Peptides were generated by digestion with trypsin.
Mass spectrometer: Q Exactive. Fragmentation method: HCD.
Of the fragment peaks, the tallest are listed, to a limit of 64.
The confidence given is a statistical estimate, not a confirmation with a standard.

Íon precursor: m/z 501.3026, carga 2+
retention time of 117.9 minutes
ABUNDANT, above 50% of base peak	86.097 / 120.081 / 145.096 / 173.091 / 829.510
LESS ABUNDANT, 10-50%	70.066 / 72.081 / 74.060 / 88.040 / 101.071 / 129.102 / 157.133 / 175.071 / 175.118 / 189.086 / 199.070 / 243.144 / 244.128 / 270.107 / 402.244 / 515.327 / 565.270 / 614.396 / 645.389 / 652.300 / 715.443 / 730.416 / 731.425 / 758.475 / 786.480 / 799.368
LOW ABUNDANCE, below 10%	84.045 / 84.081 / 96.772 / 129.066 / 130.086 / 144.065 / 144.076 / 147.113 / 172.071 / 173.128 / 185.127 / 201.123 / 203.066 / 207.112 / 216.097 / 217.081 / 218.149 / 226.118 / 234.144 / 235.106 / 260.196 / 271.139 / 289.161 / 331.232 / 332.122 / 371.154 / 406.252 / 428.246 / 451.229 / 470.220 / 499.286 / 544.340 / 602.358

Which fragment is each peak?
147.113	y1+ +K
218.149	y2+ +A
331.232	y3+ +L
544.340	y5+ +NV
645.389	y6+ +T
758.475	y7+ +I
829.510	y8+ +A
173.091	b2+ +TA
244.128	b3+ +A
129.102	y1-H2O+
130.086	y1-NH3+
201.123	y2-NH3+
406.252	y8-H2O++
226.118	b3-H2O+
74.060	a1+
145.096	a2+
157.133	int AI-CO
185.127	int AI
216.097	int TN
428.246	int ITNV
72.081	immonium V
84.081	immonium K-NH3
86.097	immonium L/I

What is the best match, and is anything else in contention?
TAAITNVLAK
Estimated probability: 0.99

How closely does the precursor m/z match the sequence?
The calculated value is m/z 501.3031, and the resulting error is -1.0 ppm.

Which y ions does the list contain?
y1, y2, y3, y5, y6, y7 and y8.

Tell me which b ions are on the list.
b2 and b3.